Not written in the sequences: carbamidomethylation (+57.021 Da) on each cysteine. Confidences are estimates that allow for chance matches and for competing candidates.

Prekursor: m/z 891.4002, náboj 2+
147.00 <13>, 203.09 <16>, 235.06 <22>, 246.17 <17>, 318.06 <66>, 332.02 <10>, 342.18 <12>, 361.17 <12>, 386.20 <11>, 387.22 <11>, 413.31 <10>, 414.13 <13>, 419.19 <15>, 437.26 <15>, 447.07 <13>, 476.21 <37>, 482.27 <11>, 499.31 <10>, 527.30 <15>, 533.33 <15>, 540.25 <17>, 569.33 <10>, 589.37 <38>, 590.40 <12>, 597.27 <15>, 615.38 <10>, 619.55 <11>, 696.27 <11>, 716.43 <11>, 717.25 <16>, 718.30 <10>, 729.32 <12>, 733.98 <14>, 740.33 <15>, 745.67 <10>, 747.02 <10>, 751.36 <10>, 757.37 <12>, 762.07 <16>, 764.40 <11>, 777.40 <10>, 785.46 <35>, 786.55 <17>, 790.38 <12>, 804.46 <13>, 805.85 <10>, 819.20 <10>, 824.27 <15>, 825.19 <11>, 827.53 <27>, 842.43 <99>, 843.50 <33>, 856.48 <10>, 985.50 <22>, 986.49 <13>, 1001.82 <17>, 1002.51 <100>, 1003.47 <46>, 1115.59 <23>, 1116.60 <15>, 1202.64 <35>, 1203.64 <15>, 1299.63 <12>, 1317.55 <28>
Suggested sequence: TDDM[Oxidation]TSLCGPVIDDVK 99%
Molecular formula: C72H120N18O30S2
Calculated monoisotopic mass: 1780.7859 Da
Mass error: -0.0 ppm
Intensity explained: 47%
Cleavages seen: 11 of 15
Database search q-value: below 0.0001
Measured neutral mass: 1780.786 Da
Order not fixed by the main ion series: T1-D3, M4-T5, P10-V11
Peak labels: y(1) at 147.00, y(2) at 246.17, b(3) at 332.02, y(3) at 361.17, y(4) at 476.21, y(5) at 589.37, y(5) iso1 at 590.40, y(7) at 785.46, y(7) iso1 at 786.55, y(8) at 842.43, y(8) iso1 at 843.50, y(9)-17 at 985.50, y(9)-17 iso1 at 986.49, y(9) at 1002.51, y(9) iso1 at 1003.47, y(10) at 1115.59, y(10) iso1 at 1116.60, y(11) at 1202.64, y(11) iso1 at 1203.64

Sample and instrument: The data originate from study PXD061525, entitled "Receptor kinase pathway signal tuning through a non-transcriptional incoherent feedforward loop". Organism(s): Arabidopsis thaliana. Digest: trypsin. Measured on Orbitrap Fusion. Expect fragment mass errors of up to 0.5 m/z.